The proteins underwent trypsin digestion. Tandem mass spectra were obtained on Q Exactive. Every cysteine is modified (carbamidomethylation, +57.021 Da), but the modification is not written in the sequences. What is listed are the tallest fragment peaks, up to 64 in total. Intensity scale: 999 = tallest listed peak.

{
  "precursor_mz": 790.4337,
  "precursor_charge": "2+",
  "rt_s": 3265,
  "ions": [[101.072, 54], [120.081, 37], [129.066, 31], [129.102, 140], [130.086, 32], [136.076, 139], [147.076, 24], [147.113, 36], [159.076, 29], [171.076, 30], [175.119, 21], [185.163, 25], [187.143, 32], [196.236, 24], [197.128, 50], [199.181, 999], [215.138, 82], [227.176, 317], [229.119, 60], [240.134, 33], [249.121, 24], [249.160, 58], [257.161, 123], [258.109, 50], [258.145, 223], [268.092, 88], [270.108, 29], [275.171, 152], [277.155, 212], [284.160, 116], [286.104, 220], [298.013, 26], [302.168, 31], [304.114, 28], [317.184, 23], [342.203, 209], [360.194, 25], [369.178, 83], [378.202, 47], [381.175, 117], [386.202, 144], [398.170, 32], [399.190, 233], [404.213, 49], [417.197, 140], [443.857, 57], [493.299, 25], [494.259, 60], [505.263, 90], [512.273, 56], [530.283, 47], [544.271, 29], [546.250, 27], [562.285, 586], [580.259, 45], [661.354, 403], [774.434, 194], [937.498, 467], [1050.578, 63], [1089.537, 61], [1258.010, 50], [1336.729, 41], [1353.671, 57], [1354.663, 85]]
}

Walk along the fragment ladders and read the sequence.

From precursor m/z 790.4337 and charge 2+, the neutral mass comes to 1578.853 Da.

y series, read from the C-terminus, beginning at water plus a proton (19.018):
y1 147.113: +128.095 = K
y2 275.171: +128.058 = Q
y3 404.213: +129.042 = E
y4 505.263: +101.050 = T
y5 562.285: +57.022 = G
y6 661.354: +99.069 = V
y7 774.434: +113.080 = L/I
y8 937.498: +163.064 = Y
y9 1050.578: +113.080 = L/I
MH+ exceeds the last y ion by 529.28, corresponding to an open gap

b ladder from the N-terminus, baseline proton = 1.007:
b2 227.176: +226.169 = perhaps L/I + L/I
b3 342.203: +115.027 = D
b5 530.283: +188.080 = a gap (could be G + M, or S + T, in either order)

Putting the steps together: <226.169>D<188.080>LYLVGTEQK. This is not a full sequence. Each L may be isoleucine.

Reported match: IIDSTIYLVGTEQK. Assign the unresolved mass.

II accounts for the 226.169 gap (calc. 226.168).
ST accounts for the 188.080 gap (calc. 188.080).
Its calculated mass is 1578.850 Da, and the precursor gives 1578.853.

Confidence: confident, 99%
Peaks accounted for:
ion	m/z
Imm-Q	101.072
y1-H2O	129.102
y1-NH3	130.086
Imm-Y	136.076
y1	147.113
int(GT)	159.076
int(TI-CO)	187.143
int(TI-H2O)	197.128
a2	199.181
int(TI)	215.138
b2	227.176
int(ID)	229.119
int(IY-CO)	249.160
y2-H2O	257.161
int(EQ)	258.109
y2-NH3	258.145
y2	275.171
int(IY)	277.155
int(STI-H2O)	284.160
int(DST-H2O)	286.104
int(STI)	302.168
int(DST)	304.114
b3	342.203
int(TIY-H2O)	360.194
int(TIY)	378.202
y3-H2O	386.202
y3	404.213
int(IDST)	417.197
y4	505.263
b5-H2O	512.273
b5	530.283
y5-H2O	544.271
y5	562.285
y6	661.354
y7	774.434
y8	937.498
y9	1050.578